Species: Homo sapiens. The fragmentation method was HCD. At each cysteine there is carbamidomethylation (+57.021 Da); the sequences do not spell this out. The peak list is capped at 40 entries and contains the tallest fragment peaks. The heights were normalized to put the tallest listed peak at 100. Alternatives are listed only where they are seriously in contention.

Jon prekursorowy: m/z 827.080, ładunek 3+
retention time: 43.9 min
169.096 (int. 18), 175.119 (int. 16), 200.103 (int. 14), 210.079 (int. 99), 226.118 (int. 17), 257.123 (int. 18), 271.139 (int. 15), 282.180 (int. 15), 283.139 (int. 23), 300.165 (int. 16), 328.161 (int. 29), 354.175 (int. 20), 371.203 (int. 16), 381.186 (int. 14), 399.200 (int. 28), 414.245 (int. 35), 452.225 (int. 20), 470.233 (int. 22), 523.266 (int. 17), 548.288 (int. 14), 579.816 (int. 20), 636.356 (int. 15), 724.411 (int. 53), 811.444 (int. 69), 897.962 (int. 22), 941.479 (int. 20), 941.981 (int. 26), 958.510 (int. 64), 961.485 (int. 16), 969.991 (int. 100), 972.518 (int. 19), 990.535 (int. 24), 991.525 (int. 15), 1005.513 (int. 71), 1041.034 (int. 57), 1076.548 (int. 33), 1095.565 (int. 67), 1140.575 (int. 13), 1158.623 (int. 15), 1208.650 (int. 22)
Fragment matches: 169.096 -> internal PA, 175.119 -> y1, 200.103 -> b3, 257.123 -> b4, 271.139 -> internal AGAA, 300.165 -> y3-NH3, 328.161 -> b5, 371.203 -> a6, 381.186 -> b6-H2O, 399.200 -> b6, 414.245 -> y4, 452.225 -> b7-H2O, 470.233 -> b7, 523.266 -> b8-H2O, 548.288 -> y11²⁺, 724.411 -> y8, 811.444 -> y9, 897.962 -> y18²⁺, 941.479 -> y19²⁺, 941.981 -> y19²⁺+i, 958.510 -> y10, 961.485 -> y20-NH3²⁺, 969.991 -> y20²⁺, 1005.513 -> y21²⁺, 1041.034 -> y22²⁺, 1076.548 -> y23²⁺, 1095.565 -> y11, 1140.575 -> y25²⁺, 1208.650 -> y12
Peptide candidates:
1) AGAGAAAAGSGSNSQLLHFSPAAAPAAR (good, 90%)
Formula: C105H167N35O35
Calculated mass: 2478.2364 Da
Explained intensity: 77%
Neutral mass: 2478.218 Da